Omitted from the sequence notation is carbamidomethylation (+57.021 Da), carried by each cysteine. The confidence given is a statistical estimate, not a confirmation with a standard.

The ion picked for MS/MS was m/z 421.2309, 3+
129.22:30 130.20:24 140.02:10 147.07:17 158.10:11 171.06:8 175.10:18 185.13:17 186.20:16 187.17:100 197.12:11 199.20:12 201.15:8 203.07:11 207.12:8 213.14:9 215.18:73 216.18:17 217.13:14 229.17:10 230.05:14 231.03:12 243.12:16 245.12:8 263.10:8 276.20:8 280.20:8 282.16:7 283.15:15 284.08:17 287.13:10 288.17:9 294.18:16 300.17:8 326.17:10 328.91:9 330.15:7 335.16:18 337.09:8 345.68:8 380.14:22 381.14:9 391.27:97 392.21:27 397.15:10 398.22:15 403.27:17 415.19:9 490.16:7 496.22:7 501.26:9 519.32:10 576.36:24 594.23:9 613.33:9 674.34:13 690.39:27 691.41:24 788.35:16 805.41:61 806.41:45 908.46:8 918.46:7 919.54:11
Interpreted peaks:
- 147.07: y1
- 215.18: a2
- 243.12: b2
- 276.20: y2-H2O
- 287.13: b5(2+)
- 294.18: y2
- 326.17: b3-H2O
- 345.68: y6(2+)
- 391.27: y3
- 392.21: y3+i
- 403.27: y7(2+)
- 519.32: y4
- 576.36: y5
- 690.39: y6
- 788.35: y7-NH3
- 805.41: y7
- 918.46: y8
First choice: LETLDNGKPFK (firm, 99%)
Molecular formula: C57H92N14O18
Precursor error: -0.4 ppm
Intensity explained: 39%
From protein: Aldehyde dehydrogenase (Acceptor) (Tery_2599, Q111M9)
Protein positions: 100-110
Taxon: Trichodesmium erythraeum
Order not shown by the fragments: L1-E2

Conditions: The specimen is from Trichodesmium erythraeum IMS101. Experimental condition: strain: IMS101. The digesting enzyme was trypsin. Note that the instrument was Orbitrap Fusion. The fragment scans are low resolution (about ±0.5 m/z).